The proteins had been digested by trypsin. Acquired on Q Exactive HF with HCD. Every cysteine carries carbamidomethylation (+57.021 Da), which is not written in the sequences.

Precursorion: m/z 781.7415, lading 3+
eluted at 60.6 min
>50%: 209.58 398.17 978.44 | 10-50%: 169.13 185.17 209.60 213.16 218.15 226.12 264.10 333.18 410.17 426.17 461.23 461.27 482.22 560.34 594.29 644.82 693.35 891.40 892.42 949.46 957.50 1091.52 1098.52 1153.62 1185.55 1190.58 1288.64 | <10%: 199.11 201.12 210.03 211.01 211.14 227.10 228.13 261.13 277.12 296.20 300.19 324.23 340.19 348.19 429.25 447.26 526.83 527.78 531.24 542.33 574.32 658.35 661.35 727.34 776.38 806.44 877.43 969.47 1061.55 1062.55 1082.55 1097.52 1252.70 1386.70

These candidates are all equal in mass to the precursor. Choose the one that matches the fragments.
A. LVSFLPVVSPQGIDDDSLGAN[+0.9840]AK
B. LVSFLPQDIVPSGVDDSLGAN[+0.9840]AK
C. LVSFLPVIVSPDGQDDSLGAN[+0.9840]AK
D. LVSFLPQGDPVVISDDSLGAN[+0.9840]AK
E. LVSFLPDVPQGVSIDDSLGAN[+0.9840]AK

Candidate D: LVSFLPQGDPVVISDDSLGAN[+0.9840]AK. In terms of matched b and y ions, the counts are 12 for A, 12 for B, 12 for C, 18 for D and 16 for E.

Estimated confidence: secure
Labelled peaks: {"185.17": "a2+", "201.12": "y2-NH3+", "211.14": "LP internal", "213.16": "b2+", "218.15": "y2+", "226.12": "PQ internal", "296.20": "PVV internal", "300.19": "b3+", "333.18": "y3+", "348.19": "SFL internal", "398.17": "PQGD internal", "429.25": "b4-H2O+", "447.26": "b4+", "461.23": "y5+", "542.33": "b5-H2O+", "560.34": "b5+", "574.32": "y6+", "594.29": "PQGDPV internal", "661.35": "y7+", "776.38": "y8+", "891.40": "y9+", "957.50": "b9+", "978.44": "y10+", "1091.52": "y11+", "1153.62": "b11+", "1190.58": "y12+", "1252.70": "b12+", "1386.70": "y14+"}